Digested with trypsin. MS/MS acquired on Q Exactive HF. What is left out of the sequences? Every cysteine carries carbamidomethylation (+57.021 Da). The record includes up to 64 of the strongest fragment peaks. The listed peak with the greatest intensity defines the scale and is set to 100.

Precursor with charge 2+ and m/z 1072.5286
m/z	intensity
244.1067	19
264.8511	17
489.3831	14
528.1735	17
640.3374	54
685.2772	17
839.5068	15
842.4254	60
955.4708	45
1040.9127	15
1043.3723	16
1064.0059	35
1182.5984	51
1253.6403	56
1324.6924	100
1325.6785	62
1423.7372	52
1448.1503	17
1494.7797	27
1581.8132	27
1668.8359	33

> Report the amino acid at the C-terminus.
The residue is lysine (K).

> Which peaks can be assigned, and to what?
y5	640.34
y8 +LSD	955.47
y10 +NI	1182.60
y11 +A	1253.64
y12 +A	1324.69
y13 +V	1423.74
y14 +A	1494.78
y15 +S	1581.81
y16 +S	1668.84
b2 +WG	244.11
p-NH3++	1064.01

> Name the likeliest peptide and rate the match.
  WGMTSSAVAANILSDHIENK: high, 99%

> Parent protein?
Rieske [2Fe-2S] oxygenase (BATR1942_02845, A0ABM5LUR7), residues 365 to 384.

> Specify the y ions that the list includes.
y5, y8, y10, y11, y12, y13, y14, y15 and y16.

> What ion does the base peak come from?
m/z 1324.6924 is due to y12, that is, the last 12 residues (AANILSDHIENK), charge 1+.

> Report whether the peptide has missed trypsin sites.
There are none.